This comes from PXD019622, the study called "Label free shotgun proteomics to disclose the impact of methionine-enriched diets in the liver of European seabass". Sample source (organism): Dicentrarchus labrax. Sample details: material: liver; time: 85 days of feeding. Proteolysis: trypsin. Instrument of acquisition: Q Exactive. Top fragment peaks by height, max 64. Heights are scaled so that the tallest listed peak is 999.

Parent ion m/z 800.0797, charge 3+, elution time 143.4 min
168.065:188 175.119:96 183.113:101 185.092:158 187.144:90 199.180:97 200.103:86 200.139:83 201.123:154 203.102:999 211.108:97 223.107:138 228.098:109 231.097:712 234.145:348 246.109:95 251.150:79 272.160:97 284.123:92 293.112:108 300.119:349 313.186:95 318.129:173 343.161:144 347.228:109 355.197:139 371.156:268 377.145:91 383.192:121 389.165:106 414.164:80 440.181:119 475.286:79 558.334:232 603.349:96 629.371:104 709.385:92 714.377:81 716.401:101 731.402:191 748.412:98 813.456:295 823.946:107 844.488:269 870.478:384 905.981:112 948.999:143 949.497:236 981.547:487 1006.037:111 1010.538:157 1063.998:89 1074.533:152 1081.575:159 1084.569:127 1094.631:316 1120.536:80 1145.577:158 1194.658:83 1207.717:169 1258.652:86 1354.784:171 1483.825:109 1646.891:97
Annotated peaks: 234.145: y2 | 347.228: y3 | 475.286: y4 | 603.349: y5 | 731.402: y6 | 844.488: y7 | 981.547: y8 | 1094.631: y9 | 1207.717: y10 | 1354.784: y11 | 1483.825: y12 | 1646.891: y13 | 823.946: y13^2+ | 948.999: y15^2+ | 1084.569: y18^2+ | 231.097: b2 | 318.129: b3 | 389.165: b4 | 714.377: y6-NH3 | 300.119: b3-H2O | 371.156: b4-H2O | 1074.533: b18-NH3^2+ | 203.102: a2 | 183.113: LS-H2O internal | 201.123: LS internal | 251.150: LH internal | 272.160: SAL internal | 293.112: YE internal | 414.164: SYY internal | 440.181: YEF internal | 949.497: y15^2+ 13C
Call: TESALSYYEFLLHLQQQISK
Assignment confidence: very strong, 99%
Modified residues: none
Theoretical neutral mass: 2397.2216 Da
Share of listed intensity explained: 61%
Bonds covered: 16 of 19
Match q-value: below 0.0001
Protein match: SEC24 homolog A, COPII coat complex component (sec24a, A0A8C4GNT7)
Species: Dicentrarchus labrax
Precursor neutral mass: 2397.217 Da